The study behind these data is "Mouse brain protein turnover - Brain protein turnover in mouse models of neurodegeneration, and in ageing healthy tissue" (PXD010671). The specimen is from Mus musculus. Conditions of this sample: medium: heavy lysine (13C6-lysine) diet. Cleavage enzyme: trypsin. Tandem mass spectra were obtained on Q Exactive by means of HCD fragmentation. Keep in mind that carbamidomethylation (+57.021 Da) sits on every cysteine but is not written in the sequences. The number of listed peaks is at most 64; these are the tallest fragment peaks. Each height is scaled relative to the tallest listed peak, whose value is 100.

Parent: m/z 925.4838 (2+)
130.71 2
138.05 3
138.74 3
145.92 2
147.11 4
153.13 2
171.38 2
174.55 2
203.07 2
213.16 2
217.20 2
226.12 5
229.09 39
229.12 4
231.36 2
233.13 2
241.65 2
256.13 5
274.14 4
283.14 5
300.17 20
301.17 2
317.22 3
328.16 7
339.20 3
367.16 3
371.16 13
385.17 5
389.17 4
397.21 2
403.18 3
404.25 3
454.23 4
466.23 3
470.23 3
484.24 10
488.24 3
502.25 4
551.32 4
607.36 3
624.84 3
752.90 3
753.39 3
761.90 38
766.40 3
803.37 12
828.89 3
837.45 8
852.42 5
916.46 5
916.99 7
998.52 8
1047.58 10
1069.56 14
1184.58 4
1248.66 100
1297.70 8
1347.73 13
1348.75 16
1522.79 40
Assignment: GGNVPQLDAPISQFSGLK and a sodium ion in place of a proton (+21.982 Da), position not fixed by the fragments (confidence 90%)
Protein match: Calcium-dependent secretion activator 1 (Cadps, Q80TJ1) | Protein positions: 640-657 | Neutral mass: 1848.953 Da
Labelled peaks: {"y14+": 1522.79, "b3+": 229.09, "y14++": 761.90, "a4+": 300.17, "b8+": 803.37, "y10+": 1047.58, "y12+": 1297.70, "b4+": 328.16, "prec-H2O++": 916.46, "y1+": 147.11, "y5+": 551.32, "y11+": 1184.58, "y14-H2O++": 752.90, "y4+": 404.25, "y14-NH3++": 753.39, "y7+": 766.40, "int PQL": 339.20, "y3+": 317.22}